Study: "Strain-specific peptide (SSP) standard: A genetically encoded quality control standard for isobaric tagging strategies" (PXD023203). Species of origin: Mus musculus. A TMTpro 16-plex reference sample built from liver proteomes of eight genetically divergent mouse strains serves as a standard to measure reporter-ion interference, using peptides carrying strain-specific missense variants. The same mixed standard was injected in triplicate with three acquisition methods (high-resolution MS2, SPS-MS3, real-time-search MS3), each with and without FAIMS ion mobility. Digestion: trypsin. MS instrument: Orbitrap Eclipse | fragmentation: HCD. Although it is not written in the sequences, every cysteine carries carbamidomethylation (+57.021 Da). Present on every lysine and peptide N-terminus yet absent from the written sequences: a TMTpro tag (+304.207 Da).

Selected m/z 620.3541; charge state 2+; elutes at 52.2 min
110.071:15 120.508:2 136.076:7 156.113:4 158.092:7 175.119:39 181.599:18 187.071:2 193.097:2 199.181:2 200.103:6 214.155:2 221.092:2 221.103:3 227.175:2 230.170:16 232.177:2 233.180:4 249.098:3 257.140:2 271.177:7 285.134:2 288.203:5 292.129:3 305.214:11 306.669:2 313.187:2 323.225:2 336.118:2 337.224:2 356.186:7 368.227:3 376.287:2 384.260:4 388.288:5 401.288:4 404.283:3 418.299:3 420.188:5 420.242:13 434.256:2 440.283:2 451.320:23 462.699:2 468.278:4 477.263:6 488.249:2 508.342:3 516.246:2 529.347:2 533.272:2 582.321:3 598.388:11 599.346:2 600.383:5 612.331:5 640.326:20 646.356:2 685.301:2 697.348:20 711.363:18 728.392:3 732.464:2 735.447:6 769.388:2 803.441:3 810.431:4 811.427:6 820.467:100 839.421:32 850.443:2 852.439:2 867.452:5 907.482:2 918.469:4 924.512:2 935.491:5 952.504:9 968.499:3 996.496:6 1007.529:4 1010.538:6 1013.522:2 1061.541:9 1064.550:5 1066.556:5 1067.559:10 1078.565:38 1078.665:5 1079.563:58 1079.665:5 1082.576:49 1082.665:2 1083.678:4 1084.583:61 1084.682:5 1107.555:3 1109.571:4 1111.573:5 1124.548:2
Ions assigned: 175.119 -> y1+, 288.203 -> y2+, 401.288 -> y3+, 529.347 -> y4+, 600.383 -> y5+, 820.467 -> y7+, 420.242 -> b1+, 477.263 -> b2+, 640.326 -> b3+, 711.363 -> b4+, 839.421 -> b5+, 952.504 -> b6+, 158.092 -> y1-NH3+, 271.177 -> y2-NH3+, 384.260 -> y3-NH3+, 803.441 -> y7-NH3+, 612.331 -> a3+, 811.427 -> a5+, 924.512 -> a6+, 292.129 -> internal GYA, 313.187 -> internal AQI, 420.188 -> internal GYAQ, 136.076 -> imm(Y), 305.214 -> intact tag
Putative peptide: DGYAQILR, 99%
PTMs: only the fixed ones | Monoisotopic mass: 1238.6944 Da | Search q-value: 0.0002 | Protein: Aconitate hydratase, mitochondrial (Aco2, Q99KI0) | Position in protein: 430-437 | Organism: Mus musculus | Stretches of unproven order: none